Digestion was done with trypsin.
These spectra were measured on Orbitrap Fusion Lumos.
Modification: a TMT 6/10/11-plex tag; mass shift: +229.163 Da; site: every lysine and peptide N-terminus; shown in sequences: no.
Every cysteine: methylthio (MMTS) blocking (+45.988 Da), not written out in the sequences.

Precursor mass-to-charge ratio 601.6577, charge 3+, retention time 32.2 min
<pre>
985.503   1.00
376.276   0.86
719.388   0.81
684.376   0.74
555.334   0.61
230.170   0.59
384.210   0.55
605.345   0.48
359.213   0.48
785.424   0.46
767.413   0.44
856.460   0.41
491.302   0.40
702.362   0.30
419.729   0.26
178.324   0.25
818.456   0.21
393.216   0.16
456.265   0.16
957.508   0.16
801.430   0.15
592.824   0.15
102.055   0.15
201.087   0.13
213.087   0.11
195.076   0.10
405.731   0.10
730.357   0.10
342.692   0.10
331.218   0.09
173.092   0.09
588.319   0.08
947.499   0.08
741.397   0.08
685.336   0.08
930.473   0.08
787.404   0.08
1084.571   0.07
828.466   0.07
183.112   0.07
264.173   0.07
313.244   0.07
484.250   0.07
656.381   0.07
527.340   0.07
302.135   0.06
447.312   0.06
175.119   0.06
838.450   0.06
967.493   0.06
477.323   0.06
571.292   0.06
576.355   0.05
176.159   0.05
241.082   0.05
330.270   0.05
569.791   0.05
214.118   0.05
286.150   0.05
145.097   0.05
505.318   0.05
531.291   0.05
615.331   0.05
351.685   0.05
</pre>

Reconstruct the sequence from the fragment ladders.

A precursor at m/z 601.6577 with charge 3+ means a neutral mass of 1801.951 Da.

y ladder from the C-terminus, baseline water + proton = 19.018:
y1 376.276: +357.258 = K(+229.16)
y2 491.302: +115.026 = D
y3 605.345: +114.043 = N
y4 719.388: +114.043 = N
y5 818.456: +99.068 = V
y6 947.499: +129.043 = E
MH+ - last y ion: 855.46 = a gap, not read here

b ions read from the N-terminal end; the starting point is a proton (1.007):
b1 359.213: +358.206 = E with the terminal +229.16
b2 456.265: +97.052 = P
b3 555.334: +99.069 = V
b4 684.376: +129.042 = E
b5 785.424: +101.048 = T
b6 856.460: +71.036 = A
b7 985.503: +129.043 = E
b8 1084.571: +99.068 = V

It matches EPVETAEVNNDK, which is 1801.946 Da by calculation.

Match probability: 99%
Annotated peaks: 102.055 imm(E) | 145.097 int TA-CO | 173.092 int TA | 201.087 int AE | 214.118 int VN | 230.170 whole tag | 302.135 int ETA | 331.218 a1 | 351.685 y4-NH3^2 | 359.213 b1 | 376.276 y1 | 456.265 b2 | 491.302 y2 | 527.340 a3 | 555.334 b3 | 588.319 y3-NH3 | 605.345 y3 | 656.381 a4 | 684.376 b4 | 702.362 y4-NH3 | 719.388 y4 | 767.413 b5-H2O | 785.424 b5 | 801.430 y5-NH3 | 818.456 y5 | 828.466 a6 | 838.450 b6-H2O | 856.460 b6 | 930.473 y6-NH3 | 947.499 y6 | 957.508 a7 | 967.493 b7-H2O | 985.503 b7 | 1084.571 b8